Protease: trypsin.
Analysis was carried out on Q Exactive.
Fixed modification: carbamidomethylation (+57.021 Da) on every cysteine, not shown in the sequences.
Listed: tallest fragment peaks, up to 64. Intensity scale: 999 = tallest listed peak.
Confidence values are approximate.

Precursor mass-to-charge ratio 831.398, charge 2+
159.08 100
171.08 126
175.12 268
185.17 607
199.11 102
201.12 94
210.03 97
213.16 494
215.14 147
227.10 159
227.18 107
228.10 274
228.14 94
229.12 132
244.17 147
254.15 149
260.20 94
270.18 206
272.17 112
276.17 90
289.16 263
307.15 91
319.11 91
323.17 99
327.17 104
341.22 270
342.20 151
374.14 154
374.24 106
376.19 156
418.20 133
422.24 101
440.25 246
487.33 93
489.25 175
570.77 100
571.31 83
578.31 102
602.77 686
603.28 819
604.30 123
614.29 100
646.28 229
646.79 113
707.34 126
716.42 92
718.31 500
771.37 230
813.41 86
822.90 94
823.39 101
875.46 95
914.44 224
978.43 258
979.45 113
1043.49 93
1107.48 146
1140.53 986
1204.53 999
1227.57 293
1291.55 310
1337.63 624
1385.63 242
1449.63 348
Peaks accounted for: y10 at 1204.53, y10-CH4SO at 1140.53, y5 at 603.28, y10++ at 602.77, a2 at 185.17, y6 at 718.31, b2 at 213.16, y13 at 1449.63, y11 at 1291.55, b12-NH3 at 1227.57, y1 at 175.12, y2 at 289.16, y8 at 978.43, b5-H2O at 440.25, y13-CH4SO at 1385.63, y11++ at 646.28, y8-CH4SO at 914.44, b3 at 270.18, internal-PE at 227.10, internal-PEM(ox) at 374.14, y9 at 1107.48, y3 at 418.20, internal-ID at 229.12, internal-PE-CO at 199.11, internal-GT at 159.08, internal-ID-CO at 201.12
Best hit: VLGTSPEM(ox)IDNAENR (0.99)
Mods: oxidation on M8
Calculated monoisotopic mass: 1660.7726 Da
Bond coverage: 11 of 14
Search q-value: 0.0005
Precursor neutral mass: 1660.781 Da